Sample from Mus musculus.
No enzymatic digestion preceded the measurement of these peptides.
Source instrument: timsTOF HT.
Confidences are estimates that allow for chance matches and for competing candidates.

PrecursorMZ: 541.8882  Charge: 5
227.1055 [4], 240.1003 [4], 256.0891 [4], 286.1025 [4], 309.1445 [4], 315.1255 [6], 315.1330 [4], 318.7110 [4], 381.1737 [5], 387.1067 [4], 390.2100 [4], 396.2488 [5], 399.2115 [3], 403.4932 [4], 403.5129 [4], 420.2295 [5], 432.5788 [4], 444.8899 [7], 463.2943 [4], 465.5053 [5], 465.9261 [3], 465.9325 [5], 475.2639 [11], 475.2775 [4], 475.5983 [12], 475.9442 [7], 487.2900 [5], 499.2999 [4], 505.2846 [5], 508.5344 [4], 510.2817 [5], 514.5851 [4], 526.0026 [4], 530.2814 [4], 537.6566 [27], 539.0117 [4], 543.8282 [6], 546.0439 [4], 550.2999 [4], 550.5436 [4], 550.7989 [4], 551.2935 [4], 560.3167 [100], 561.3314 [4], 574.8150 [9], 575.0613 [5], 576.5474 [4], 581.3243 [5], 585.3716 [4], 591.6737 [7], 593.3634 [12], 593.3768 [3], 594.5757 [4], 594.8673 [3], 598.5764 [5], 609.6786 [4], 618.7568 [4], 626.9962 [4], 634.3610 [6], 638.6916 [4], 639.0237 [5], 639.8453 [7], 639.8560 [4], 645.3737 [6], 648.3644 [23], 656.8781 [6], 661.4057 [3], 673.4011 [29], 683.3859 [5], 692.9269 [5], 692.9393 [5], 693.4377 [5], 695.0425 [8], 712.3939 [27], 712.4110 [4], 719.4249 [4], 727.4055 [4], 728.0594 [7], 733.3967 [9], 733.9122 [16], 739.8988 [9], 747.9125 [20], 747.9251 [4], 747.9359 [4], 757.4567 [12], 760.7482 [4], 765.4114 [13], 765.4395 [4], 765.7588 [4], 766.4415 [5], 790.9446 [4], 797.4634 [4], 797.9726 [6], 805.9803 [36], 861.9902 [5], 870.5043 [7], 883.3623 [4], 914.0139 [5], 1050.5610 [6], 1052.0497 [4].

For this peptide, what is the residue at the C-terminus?
Arginine [R].

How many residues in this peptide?
Length: 24 residues.

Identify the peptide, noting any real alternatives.
(+42.01)-SQGPPPGESSEPEAKVLHTKRLYR
Posterior probability: 99%

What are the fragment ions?
240.1003 = b2-H2O; 315.1330 = b3; 487.2900 = y7^2; 537.6566 = y13^3; 543.8282 = y8^2; 593.3634 = y9^2; 609.6786 = y15^3; 638.6916 = y16^3; 639.0237 = y16^3 13C; 692.9269 = y11^2; 757.4567 = y12^2; 765.4114 = y20^3; 797.4634 = y13-NH3^2; 805.9803 = y13^2; 861.9902 = y14-NH3^2; 870.5043 = y14^2; 914.0139 = y15^2; 1050.5610 = y18^2

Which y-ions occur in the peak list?
y7, y8, y9, y11, y12, y13, y14, y15, y16, y18 and y20.

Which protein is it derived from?
Nonsense-mediated mRNA decay factor SMG5 (Smg5, Q6ZPY2), residues 2 to 25.

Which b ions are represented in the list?
b3.